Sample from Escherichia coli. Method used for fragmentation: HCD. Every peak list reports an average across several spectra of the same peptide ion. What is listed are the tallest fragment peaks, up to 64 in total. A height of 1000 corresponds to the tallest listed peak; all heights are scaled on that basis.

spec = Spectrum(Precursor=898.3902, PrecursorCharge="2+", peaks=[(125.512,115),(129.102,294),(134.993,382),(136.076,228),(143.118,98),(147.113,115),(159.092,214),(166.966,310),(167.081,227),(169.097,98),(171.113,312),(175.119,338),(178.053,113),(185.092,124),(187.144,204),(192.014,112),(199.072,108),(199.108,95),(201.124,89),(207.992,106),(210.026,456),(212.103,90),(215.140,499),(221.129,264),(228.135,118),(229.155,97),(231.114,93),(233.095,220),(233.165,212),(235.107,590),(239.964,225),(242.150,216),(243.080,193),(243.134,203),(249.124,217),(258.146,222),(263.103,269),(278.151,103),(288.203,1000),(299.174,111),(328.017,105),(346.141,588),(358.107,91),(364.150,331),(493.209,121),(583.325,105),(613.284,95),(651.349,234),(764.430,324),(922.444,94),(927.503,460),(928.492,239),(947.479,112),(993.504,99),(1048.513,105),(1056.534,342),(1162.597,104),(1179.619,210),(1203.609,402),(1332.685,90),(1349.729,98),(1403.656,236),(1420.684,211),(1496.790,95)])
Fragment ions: 175.119 y1 | 288.203 y2 | 651.349 y5 | 764.430 y6 | 927.503 y7 | 1056.534 y8 | 1420.684 y11 | 1403.656 y11-NH3 | 243.080 b2-H2O | 358.107 b3-H2O | 233.095 a2 | 346.141 internal FTD-H2O | 364.150 internal FTD | 136.076 Imm-Y | 928.492 y7 isotope
Sequence: EMDSEF(deam)EYLFTDLR (confidence 0.75); or EMDSEF(deam)EYIFTDLR (confidence 0.20)